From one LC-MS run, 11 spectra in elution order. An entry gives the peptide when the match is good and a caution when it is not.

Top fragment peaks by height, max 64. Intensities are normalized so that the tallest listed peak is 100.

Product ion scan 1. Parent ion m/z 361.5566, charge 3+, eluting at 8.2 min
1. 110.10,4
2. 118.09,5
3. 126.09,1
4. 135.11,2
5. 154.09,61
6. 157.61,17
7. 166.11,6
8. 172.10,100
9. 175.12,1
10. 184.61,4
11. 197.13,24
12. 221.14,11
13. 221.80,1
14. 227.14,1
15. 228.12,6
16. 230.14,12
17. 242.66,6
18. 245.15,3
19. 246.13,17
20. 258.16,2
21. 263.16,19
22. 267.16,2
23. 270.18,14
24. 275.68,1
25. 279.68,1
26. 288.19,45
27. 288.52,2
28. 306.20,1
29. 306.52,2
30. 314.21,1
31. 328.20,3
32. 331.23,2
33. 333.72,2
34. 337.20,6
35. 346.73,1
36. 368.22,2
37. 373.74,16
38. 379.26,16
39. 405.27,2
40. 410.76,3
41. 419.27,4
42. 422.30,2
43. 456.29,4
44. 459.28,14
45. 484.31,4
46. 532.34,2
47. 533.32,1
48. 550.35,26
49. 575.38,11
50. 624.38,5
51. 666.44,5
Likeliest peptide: LSLRGPRAGR [75%]
Observed mass: 1081.648 Da
Peak labels:
| m/z | ion |
|---|---|
| 175.12 | y1 |
| 230.14 | y4(2+) |
| 314.21 | b3 |
| 459.28 | y4 |
| 624.38 | b6 |

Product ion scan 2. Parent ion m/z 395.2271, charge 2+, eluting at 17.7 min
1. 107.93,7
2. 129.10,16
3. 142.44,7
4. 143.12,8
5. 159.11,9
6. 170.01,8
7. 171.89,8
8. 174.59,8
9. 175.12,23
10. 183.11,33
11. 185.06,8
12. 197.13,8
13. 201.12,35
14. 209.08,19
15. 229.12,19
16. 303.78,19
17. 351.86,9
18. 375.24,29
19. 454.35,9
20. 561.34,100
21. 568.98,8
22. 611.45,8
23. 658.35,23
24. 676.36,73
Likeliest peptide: LDSVSLR [95%]
Modified residues: none | Formula: C33H60N10O12 | Monoisotopic mass: 788.4392 Da | Protein: Collectin-12 (COLEC12, Q5KU26) | Observed mass: 788.440 Da
Peak labels:
| m/z | ion |
|---|---|
| 175.12 | y1 |
| 201.12 | a2 |
| 229.12 | b2 |
| 375.24 | y3 |
| 561.34 | y5 |
| 658.35 | y6-18 |
| 676.36 | y6 |

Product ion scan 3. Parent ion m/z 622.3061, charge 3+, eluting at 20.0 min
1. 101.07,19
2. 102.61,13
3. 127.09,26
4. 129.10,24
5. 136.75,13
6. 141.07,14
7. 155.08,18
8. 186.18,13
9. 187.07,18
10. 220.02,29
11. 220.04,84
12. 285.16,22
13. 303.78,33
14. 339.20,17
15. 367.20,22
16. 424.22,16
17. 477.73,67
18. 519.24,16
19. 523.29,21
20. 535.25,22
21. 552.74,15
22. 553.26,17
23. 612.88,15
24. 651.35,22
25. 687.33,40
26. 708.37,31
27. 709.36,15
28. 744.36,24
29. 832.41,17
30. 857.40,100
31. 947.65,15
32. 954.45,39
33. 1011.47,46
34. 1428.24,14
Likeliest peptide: none found
Observed mass: 1863.896 Da

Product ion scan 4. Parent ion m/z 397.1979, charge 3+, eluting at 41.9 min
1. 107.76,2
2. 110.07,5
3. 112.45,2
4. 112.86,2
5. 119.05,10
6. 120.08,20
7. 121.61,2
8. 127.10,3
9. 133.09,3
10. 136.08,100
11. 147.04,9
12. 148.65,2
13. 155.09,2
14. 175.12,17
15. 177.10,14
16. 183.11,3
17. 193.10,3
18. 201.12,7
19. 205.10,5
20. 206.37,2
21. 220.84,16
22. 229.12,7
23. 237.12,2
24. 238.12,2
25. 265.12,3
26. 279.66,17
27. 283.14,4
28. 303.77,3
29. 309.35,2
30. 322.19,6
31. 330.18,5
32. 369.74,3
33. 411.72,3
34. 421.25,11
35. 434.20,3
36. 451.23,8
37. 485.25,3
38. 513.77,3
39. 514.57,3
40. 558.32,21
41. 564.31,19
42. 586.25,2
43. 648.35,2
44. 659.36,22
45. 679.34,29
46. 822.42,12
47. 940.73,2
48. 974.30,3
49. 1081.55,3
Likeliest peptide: YGFYTHVFR [99%]
Modified residues: none | Formula: C59H76N14O13 | Monoisotopic mass: 1188.5716 Da | Observed mass: 1188.572 Da
Peak labels:
| m/z | ion |
|---|---|
| 110.07 | imm(H) |
| 120.08 | imm(F) |
| 136.08 | imm(Y) |
| 175.12 | y1 |
| 177.10 | internal-GF-28 |
| 193.10 | a2 |
| 205.10 | internal-GF |
| 237.12 | internal-YT-28 |
| 265.12 | internal-YT |
| 279.66 | y4(2+) |
| 322.19 | y2 |
| 330.18 | y5(2+) |
| 411.72 | y6(2+) |
| 421.25 | y3 |
| 485.25 | y7(2+) |
| 513.77 | y8(2+) |
| 558.32 | y4 |
| 659.36 | y5 |
| 822.42 | y6 |

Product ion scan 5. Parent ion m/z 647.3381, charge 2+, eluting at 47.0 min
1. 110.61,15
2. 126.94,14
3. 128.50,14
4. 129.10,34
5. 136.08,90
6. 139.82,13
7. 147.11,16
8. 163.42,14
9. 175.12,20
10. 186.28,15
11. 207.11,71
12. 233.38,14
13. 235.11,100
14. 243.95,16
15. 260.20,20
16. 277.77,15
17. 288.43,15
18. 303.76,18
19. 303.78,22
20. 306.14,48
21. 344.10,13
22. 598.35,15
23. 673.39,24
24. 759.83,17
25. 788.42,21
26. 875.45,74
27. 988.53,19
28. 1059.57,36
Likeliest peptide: YAALSDQGLDIK [99%]
Modified residues: none | Formula: C57H92N14O20 | Monoisotopic mass: 1292.6612 Da | Protein: Palladin (PALLD, Q8WX93) | Observed mass: 1292.662 Da
Peak labels:
| m/z | ion |
|---|---|
| 129.10 | y1-18 |
| 136.08 | imm(Y) |
| 147.11 | y1 |
| 207.11 | a2 |
| 235.11 | b2 |
| 260.20 | y2 |
| 306.14 | b3 |
| 673.39 | y6 |
| 788.42 | y7 |
| 875.45 | y8 |
| 988.53 | y9 |
| 1059.57 | y10 |

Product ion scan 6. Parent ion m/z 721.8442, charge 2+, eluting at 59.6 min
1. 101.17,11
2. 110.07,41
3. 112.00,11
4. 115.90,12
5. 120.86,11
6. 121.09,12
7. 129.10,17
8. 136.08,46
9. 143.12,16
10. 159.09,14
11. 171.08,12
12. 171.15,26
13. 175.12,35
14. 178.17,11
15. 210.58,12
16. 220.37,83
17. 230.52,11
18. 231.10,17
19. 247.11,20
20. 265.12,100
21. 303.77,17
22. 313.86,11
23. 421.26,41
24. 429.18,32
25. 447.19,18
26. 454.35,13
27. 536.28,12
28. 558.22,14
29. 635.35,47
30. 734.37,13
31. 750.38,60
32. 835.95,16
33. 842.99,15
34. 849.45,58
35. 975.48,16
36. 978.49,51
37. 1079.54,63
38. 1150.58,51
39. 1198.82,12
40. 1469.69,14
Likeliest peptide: EYATEVDVDFVR [99%]
Modified residues: none | Formula: C64H95N15O23 | Monoisotopic mass: 1441.6725 Da | Observed mass: 1441.674 Da
Peak labels:
| m/z | ion |
|---|---|
| 136.08 | imm(Y) |
| 175.12 | y1 |
| 231.10 | internal-TE |
| 265.12 | a2 |
| 421.26 | y3 |
| 447.19 | b4-18 |
| 536.28 | y4 |
| 635.35 | y5 |
| 750.38 | y6 |
| 849.45 | y7 |
| 978.49 | y8 |
| 1079.54 | y9 |
| 1150.58 | y10 |

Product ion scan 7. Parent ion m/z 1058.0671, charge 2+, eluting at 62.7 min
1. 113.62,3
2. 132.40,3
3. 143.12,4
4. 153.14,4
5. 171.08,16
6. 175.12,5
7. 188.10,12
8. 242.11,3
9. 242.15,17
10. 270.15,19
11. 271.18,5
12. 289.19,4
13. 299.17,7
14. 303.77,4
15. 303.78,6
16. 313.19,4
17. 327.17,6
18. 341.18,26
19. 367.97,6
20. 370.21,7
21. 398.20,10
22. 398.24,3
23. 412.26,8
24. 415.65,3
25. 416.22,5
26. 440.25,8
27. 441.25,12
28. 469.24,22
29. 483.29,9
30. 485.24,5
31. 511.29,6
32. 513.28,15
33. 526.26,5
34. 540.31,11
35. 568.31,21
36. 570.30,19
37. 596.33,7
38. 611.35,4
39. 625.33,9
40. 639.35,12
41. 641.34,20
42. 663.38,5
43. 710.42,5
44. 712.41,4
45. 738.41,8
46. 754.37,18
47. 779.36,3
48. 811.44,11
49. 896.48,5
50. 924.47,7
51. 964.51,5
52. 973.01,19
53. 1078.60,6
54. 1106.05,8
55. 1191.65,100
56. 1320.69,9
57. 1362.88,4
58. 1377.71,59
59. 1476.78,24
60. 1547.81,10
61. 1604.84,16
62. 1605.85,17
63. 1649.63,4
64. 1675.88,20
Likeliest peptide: unidentified
Observed mass: 2114.120 Da

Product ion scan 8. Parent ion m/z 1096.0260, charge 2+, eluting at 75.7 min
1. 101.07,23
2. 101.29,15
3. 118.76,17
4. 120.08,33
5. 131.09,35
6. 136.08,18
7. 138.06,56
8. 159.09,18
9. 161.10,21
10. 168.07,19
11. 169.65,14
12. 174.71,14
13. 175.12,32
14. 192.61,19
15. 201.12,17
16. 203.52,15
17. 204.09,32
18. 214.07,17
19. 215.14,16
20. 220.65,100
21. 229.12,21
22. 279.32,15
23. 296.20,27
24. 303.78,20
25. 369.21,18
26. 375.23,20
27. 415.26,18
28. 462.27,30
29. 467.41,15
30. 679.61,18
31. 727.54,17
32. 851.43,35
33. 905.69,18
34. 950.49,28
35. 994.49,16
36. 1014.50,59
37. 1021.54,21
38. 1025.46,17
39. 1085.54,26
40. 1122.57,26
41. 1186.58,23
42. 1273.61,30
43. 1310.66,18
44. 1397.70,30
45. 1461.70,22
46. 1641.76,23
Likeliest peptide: VTITADESTSTAYM[+15.9949]ELSSLR [99%]
Modified residues: oxidation on M14 | Formula: C91H151N23O37S | Monoisotopic mass: 2190.0362 Da | Protein: Immunoglobulin heavy variable 1-69D (IGHV1-69D, A0A0B4J2H0) | Observed mass: 2190.037 Da
Peak labels:
| m/z | ion |
|---|---|
| 136.08 | imm(Y) |
| 175.12 | y1 |
| 201.12 | b2 |
| 296.20 | b3-18 |
| 375.23 | y3 |
| 415.26 | b4 |
| 462.27 | y4 |
| 851.43 | y7 |
| 950.49 | y8-64 |
| 1014.50 | y8 |
| 1021.54 | y9-64 |
| 1085.54 | y9 |
| 1122.57 | y10-64 |
| 1186.58 | y10 |
| 1273.61 | y11 |
| 1310.66 | y12-64 |
| 1397.70 | y13-64 |
| 1461.70 | y13 |
| 1641.76 | y15-64 |

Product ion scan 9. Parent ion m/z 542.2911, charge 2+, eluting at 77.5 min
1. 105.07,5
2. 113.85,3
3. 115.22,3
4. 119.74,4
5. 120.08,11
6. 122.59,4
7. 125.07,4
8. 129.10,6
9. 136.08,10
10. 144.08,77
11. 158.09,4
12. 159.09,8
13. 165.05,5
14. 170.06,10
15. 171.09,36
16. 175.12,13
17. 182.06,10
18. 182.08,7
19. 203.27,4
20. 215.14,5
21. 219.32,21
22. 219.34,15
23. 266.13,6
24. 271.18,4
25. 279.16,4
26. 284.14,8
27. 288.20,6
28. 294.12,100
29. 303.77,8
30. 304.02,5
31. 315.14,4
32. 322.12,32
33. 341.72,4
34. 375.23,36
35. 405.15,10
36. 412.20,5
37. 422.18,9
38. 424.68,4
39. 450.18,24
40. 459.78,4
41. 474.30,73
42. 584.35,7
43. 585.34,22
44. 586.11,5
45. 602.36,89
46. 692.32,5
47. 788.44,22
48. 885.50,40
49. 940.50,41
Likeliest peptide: unknown
Observed mass: 1082.568 Da

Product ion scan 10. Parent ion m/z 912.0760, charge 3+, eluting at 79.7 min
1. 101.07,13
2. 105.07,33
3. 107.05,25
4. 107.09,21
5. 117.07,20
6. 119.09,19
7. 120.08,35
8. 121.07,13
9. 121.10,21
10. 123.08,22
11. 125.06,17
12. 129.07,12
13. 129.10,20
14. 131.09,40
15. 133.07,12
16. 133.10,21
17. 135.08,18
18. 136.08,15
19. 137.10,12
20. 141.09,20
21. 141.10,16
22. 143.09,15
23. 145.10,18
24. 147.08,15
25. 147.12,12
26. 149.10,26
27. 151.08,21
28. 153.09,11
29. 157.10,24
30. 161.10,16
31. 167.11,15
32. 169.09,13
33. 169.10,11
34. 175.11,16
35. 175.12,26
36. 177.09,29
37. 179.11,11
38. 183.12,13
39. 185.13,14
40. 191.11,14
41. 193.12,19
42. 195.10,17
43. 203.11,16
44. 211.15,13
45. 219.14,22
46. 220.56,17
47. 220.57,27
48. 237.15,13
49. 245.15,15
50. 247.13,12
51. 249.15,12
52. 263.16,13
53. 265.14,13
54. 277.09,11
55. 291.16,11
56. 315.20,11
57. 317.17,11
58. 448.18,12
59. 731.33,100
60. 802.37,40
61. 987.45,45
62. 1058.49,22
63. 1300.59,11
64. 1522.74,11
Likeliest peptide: no confident match
Observed mass: 2733.206 Da

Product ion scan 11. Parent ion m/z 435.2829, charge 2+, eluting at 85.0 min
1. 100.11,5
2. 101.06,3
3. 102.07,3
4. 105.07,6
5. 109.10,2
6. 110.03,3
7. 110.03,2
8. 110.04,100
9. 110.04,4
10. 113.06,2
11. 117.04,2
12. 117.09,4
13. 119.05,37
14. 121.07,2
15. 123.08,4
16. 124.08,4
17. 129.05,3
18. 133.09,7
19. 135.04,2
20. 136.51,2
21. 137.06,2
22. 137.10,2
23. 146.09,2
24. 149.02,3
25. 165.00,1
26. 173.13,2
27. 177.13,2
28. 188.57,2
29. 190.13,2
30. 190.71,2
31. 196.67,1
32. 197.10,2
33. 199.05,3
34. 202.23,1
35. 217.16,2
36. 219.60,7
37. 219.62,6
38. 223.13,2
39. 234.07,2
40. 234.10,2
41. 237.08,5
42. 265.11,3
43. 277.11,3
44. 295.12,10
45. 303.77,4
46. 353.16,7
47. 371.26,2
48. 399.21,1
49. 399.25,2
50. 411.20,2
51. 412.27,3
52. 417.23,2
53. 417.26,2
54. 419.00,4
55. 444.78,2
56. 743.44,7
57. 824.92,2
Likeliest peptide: no confident match
Observed mass: 868.551 Da

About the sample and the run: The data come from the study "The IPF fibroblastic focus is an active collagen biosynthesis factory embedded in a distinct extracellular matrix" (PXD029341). The sample derives from Homo sapiens. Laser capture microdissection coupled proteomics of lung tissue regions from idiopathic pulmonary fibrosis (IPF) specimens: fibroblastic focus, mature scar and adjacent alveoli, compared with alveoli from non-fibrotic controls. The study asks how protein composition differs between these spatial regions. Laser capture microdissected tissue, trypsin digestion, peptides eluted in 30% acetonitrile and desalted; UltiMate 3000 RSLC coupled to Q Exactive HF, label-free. Conditions of this sample: material: lung tissue, laser capture microdissected; clinical group: idiopathic pulmonary fibrosis. The proteins had been digested by trypsin. Tandem mass spectra were obtained on Q Exactive HF by means of HCD fragmentation.